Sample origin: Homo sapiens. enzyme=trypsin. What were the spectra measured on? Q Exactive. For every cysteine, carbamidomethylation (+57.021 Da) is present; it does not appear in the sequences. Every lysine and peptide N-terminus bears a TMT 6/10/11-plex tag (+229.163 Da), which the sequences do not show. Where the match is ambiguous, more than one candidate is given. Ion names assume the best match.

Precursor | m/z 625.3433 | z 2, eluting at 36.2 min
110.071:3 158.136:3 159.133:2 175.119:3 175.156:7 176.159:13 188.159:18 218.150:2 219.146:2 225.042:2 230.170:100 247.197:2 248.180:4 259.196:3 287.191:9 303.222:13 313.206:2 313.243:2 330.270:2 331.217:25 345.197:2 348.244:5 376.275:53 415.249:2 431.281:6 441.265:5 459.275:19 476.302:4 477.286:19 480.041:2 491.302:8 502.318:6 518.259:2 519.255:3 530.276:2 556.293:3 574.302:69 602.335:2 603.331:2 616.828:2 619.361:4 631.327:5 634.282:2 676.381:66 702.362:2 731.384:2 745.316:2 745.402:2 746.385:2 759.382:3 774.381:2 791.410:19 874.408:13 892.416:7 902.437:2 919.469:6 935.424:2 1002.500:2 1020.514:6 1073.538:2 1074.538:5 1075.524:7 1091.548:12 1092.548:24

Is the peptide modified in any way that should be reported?
Yes, the peptide carries deamidation on N3.

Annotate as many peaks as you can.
[(376.275, "y1"), (491.302, "y2"), (619.361, "y3"), (676.381, "y4"), (791.410, "y5"), (919.469, "y6"), (331.217, "b1"), (459.275, "b2"), (574.302, "b3"), (631.327, "b4"), (759.382, "b5"), (874.408, "b6"), (602.335, "y3-NH3"), (774.381, "y5-NH3"), (902.437, "y6-NH3"), (441.265, "b2-H2O"), (556.293, "b3-H2O"), (303.222, "a1"), (431.281, "a2"), (603.331, "a4"), (731.384, "a5"), (616.828, "parent-NH3^2+"), (230.170, "intact tag")]

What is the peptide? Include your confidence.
{"TQN[+0.9840]GQDK": "near certain"}

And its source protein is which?
Activity-dependent neuroprotector homeobox protein (ADNP, Q9H2P0), residues 693 to 699.

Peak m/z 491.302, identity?
m/z 491.302 represents y2, namely the last 2 residues (DK), charge 1+.

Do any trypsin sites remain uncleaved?
Zero.

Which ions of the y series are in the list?
y1, y2, y3, y4, y5 and y6.